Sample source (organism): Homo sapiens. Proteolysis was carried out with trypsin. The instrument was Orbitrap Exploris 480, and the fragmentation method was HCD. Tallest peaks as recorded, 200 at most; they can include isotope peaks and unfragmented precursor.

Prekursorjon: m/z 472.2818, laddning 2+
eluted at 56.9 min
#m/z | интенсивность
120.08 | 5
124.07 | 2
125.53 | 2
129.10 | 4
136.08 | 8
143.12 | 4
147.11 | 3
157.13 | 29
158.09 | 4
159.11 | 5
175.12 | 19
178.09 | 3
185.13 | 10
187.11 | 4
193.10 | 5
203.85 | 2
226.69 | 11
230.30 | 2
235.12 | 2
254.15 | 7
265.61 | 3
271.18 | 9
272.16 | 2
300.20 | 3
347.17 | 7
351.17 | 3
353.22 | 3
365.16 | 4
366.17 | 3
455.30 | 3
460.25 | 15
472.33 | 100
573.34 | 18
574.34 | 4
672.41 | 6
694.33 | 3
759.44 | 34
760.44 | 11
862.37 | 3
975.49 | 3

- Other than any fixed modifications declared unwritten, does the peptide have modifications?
  No, none to report.

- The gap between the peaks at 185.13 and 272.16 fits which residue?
  Subtraction gives 87.03, which matches the residue mass of serine (S) (87.03).

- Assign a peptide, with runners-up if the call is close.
  AISVILGDR
Reliability: almost certain, 99%

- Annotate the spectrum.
  759.44 y7, 157.13 a2, 175.12 y1, 573.34 y5, 460.25 y4, 760.44 y7+i, 185.13 b2, 347.17 y3, 254.15 b3-18, 672.41 y6, 159.11 internal-SV-28, 574.34 y5+i, 158.09 y1-17, 187.11 internal-SV, 300.20 internal-ISV, 353.22 b4-18, 272.16 b3